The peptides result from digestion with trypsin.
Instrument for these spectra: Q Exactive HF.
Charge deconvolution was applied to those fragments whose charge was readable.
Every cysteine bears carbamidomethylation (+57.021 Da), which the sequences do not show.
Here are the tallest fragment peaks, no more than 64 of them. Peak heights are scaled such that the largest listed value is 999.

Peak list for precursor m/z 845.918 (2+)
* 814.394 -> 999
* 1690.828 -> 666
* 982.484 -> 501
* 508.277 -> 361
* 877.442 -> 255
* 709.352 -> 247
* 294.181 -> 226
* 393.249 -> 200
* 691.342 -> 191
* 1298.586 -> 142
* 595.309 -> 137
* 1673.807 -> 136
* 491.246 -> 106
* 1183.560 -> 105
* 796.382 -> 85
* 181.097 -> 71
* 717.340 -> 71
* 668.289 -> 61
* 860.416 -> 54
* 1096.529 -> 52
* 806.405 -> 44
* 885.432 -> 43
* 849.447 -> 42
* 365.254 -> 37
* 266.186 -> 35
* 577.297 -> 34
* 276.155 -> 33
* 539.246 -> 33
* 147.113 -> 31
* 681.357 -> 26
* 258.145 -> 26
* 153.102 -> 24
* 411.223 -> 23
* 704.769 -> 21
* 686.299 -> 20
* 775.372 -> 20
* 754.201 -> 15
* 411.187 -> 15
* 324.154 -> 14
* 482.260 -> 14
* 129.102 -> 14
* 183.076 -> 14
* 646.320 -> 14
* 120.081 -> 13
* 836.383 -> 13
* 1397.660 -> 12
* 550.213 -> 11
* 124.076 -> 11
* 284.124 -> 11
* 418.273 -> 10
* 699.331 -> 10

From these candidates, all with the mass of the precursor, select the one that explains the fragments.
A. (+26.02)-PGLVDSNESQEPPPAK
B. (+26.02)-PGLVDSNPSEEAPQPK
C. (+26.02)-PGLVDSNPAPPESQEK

Option C.

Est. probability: 85%
Assignments: 124.076 = b1, 129.102 = y1-H2O, 147.113 = y1, 153.102 = a2, 181.097 = b2, 258.145 = y2-H2O, 266.186 = a3, 276.155 = y2, 294.181 = b3, 324.154 = internal-PPE, 365.254 = a4, 393.249 = b4, 411.187 = internal-PPES, 491.246 = y4, 508.277 = b5, 539.246 = internal-PPESQ, 577.297 = b6-H2O, 595.309 = b6, 668.289 = internal-PPESQE, 681.357 = a7, 691.342 = b7-H2O, 699.331 = y13++, 709.352 = b7, 717.340 = y6, 775.372 = y15-H2O++, 796.382 = y7-H2O, 806.405 = b8, 814.394 = y7, 849.447 = a9, 860.416 = b9-NH3, 877.442 = b9, 885.432 = y8, 982.484 = y9, 1096.529 = y10, 1183.560 = y11, 1298.586 = y12, 1397.660 = y13, 1690.828 = precursor